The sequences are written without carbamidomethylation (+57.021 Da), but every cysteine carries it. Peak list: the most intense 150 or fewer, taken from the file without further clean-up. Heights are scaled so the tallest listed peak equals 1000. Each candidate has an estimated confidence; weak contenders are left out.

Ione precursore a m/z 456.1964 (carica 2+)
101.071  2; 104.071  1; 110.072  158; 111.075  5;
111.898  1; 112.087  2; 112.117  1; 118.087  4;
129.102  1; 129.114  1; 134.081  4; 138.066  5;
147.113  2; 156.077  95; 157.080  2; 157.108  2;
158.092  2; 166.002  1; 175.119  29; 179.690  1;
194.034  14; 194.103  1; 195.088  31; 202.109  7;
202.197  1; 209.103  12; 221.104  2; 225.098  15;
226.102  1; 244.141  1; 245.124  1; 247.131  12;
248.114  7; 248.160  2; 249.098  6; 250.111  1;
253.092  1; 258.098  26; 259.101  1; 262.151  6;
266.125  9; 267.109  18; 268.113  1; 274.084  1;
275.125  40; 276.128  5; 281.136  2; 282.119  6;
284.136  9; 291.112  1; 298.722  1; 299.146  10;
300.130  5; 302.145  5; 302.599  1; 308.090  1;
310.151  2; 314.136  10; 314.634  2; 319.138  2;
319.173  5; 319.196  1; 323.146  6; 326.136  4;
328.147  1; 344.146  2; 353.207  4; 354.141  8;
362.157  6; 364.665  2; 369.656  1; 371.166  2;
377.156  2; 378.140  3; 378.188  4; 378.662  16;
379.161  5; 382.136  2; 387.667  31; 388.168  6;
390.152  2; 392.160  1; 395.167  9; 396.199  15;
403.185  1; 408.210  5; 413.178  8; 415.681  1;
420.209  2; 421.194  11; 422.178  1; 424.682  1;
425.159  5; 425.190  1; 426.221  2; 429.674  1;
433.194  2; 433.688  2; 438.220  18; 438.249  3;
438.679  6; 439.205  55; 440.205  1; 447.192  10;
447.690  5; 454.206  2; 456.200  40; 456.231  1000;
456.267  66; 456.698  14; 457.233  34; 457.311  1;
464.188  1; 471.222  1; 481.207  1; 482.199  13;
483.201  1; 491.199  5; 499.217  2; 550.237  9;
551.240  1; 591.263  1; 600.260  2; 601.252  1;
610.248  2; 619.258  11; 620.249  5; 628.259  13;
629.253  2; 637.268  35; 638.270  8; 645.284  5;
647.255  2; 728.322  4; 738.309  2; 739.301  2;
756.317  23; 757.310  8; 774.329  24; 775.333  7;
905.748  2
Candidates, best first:
  HHSHEQH - 0.99
Molecular formula: C37H50N16O12
Theoretical neutral mass: 910.3794 Da
Precursor error: -1.3 ppm
Share of listed intensity explained: 32%
Precursor neutral mass: 910.378 Da
Order not shown by the fragments: none
Marked peaks:
ion	m/z
Imm-Q	101.071
Imm-H	110.072
Imm-H M+1	111.075
y1-H2O	138.066
y1	156.077
y1 M+1	157.080
int. HS	225.098
int. HS M+1	226.102
a2	247.131
b4²⁺	250.111
y2-H2O	266.125
y2-NH3	267.109
y2-NH3 M+1	268.113
b2	275.125
b2 M+1	276.128
y2	284.136
b5²⁺	314.634
y5²⁺	319.138
b3-H2O	344.146
int. SHE	354.141
b3	362.157
b6-H2O²⁺	369.656
b6²⁺	378.662
b6²⁺ M+1	379.161
y6²⁺	387.667
y6²⁺ M+1	388.168
y3-H2O	395.167
y3	413.178
precursor-H2O²⁺	447.192
precursor-H2O²⁺ M+1	447.690
precursor²⁺	456.200
precursor²⁺ M+1	456.698
a4	471.222
b4-H2O	481.207
int. SHEQ	482.199
int. SHEQ M+1	483.201
int. HSHE	491.199
b4	499.217
y4	550.237
y4 M+1	551.240
a5	600.260
b5-H2O	610.248
y5-H2O	619.258
y5-NH3	620.249
b5	628.259
y5	637.268
y5 M+1	638.270
a6	728.322
b6-H2O	738.309
b6	756.317
y6	774.329
y6 M+1	775.333

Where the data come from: The sample was prepared from Homo sapiens. The sample: material: blood plasma. Fragmentation method: HCD.